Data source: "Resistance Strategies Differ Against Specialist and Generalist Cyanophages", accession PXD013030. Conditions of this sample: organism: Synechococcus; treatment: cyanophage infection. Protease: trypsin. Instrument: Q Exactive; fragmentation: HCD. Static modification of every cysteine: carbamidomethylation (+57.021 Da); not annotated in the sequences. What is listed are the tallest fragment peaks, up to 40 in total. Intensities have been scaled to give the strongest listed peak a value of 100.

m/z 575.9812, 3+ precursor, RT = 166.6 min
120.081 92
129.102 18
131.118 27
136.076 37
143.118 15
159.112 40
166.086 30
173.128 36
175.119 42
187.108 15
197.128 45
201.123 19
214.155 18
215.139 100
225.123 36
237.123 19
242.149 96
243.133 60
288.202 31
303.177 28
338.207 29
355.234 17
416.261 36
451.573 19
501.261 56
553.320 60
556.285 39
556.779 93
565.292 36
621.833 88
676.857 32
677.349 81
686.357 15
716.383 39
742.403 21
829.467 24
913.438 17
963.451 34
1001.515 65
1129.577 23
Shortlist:
1) ELLQLQGDLYHLQR - confident
PTMs: none | Share of listed intensity explained: 71% | Bonds covered: 10 of 13 | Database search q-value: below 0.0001 | Measured neutral mass: 1724.922 Da | Order not shown by the fragments: E1-L2, L3-Q4, G7-D8
Annotation: immonium Y at 136.076; y1 at 175.119; LQ-CO internal at 214.155; a2 at 215.139; b2-H2O at 225.123; LQ internal at 242.149; b2 at 243.133; y2 at 303.177; b3-H2O at 338.207; LLQ internal at 355.234; y3 at 416.261; y8^2+ at 501.261; y4 at 553.320; y9-H2O^2+ at 556.285; y9-NH3^2+ at 556.779; y9^2+ at 565.292; y10^2+ at 621.833; y11-H2O^2+ at 676.857; y11-NH3^2+ at 677.349; y5 at 716.383; y12^2+ at 742.403; y6 at 829.467; y8 at 1001.515; y9 at 1129.577